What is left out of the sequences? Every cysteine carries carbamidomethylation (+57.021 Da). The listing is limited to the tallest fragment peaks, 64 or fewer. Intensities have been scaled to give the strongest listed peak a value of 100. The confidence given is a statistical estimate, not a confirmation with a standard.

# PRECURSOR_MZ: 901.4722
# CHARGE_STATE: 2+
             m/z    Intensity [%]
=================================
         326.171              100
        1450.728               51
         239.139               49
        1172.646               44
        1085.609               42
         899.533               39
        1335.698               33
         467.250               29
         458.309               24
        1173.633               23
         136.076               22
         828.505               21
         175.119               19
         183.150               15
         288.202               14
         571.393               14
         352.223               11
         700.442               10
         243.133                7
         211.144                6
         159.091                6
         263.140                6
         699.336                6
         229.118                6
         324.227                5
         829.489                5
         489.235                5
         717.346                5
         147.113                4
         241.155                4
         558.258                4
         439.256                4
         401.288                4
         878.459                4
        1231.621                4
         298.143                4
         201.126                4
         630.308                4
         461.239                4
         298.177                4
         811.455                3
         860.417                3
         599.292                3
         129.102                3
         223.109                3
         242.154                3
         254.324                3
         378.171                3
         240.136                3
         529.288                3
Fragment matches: 136.08 = imm. Y | 159.09 = imm. W | 175.12 = y1 | 211.14 = a2 | 229.12 = ID internal | 239.14 = b2 | 243.13 = EL internal | 288.20 = y2 | 324.23 = a3 | 326.17 = PID internal | 352.22 = b3 | 401.29 = y3 | 439.26 = a4 | 458.31 = y4 | 467.25 = b4 | 489.24 = PIDY internal | 571.39 = y5 | 630.31 = b5 | 699.34 = b6-H2O | 700.44 = y6 | 717.35 = b6 | 811.46 = y7-NH3 | 828.51 = y7 | 899.53 = y8 | 1085.61 = y9 | 1172.65 = y10 | 1335.70 = y11 | 1450.73 = y12
Candidate: [Formyl]-IPIDYSWAQELGLIR
ID confidence: probable
Lower-ranked matches: none close
PTMs: formylation on the N-terminus; Elemental formula: C84H128N20O24; Calculated mass: 1800.9410 Da; Precursor error: -6.2 ppm; Share of listed intensity explained: 84%; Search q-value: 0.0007; Source protein: ATP citrate synthase (acl1, A0A8S8ZNB4); Position in protein: 381-395; Taxon: Sordaria macrospora; Neutral mass: 1800.930 Da; Stretches of unproven order: I1-P2

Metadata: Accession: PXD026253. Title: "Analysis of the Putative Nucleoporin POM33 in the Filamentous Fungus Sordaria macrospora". The sample is from Sordaria macrospora. Mycelium grown 3 d in liquid BMM; anti-TagRFP-T immunoprecipitation on Protein G Dynabeads; SDS-PAGE, lanes cut into 4 pieces, tryptic in-gel digestion, C18 StageTips; nanoLC C18 94 min gradient, Q Exactive HF, top10 HCD DDA; MaxQuant LFQ. Sample conditions: material: mycelium; medium: biomalt maize medium (BMM), liquid; time: 3 days growth; extract: anti-TagRFP-T pulldown, in-gel tryptic digest. Proteins were digested with trypsin. The data come from Q Exactive HF. Fragments with a clear isotope pattern were recalculated as singly charged ions.